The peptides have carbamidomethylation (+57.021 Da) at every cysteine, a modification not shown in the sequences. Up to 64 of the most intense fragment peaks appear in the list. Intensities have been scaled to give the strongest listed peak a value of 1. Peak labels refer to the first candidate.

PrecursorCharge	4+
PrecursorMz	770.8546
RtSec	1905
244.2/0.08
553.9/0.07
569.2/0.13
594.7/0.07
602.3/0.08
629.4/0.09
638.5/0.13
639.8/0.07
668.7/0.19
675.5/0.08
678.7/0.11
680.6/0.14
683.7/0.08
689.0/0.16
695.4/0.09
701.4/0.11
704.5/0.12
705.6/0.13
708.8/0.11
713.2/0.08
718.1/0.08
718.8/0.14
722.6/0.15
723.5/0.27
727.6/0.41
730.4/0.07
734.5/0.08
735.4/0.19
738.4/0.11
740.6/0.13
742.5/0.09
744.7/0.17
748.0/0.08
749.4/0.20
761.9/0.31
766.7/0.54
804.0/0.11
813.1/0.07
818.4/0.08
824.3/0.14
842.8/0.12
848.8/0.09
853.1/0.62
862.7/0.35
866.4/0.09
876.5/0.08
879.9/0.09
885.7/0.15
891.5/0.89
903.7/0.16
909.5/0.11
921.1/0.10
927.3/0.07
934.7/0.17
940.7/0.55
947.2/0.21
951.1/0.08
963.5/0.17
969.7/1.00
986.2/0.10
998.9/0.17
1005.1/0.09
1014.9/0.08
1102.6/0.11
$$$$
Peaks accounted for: 969.7 = y9 or y27(3+); 891.5 = y25(3+); 853.1 = y16(2+); 940.7 = y26(3+); 862.7 = y24(3+); 947.2 = y18(2+); 903.7 = y17(2+); 689.0 = b13(2+); 824.3 = y23(3+); 569.2 = y16(3+); 638.5 = b12(2+); 1102.6 = y21(2+); 244.2 = b3-H2O; 594.7 = b11(2+); 553.9 = y10(2+)
Likeliest peptide: SSSFSDEHSSHSTPTGTLEHEGDKGKHAK (99%)
PTMs: none | Elemental formula: C127H194N40O50 | Calculated mass: 3079.3867 Da | Error: +0.8 ppm | Share of listed intensity explained: 42% | Backbone bonds with an ion: 9 of 28 | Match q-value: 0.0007 | Taxon: Pogona vitticeps | Measured neutral mass: 3079.389 Da

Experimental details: Species of origin: Pogona vitticeps. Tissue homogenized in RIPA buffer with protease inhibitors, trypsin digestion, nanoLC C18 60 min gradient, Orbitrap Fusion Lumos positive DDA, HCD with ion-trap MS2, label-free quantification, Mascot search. Protease for the digest: trypsin. Instrument for these spectra: Orbitrap Fusion Lumos. MS2 resolution: low (0.5 m/z tolerance).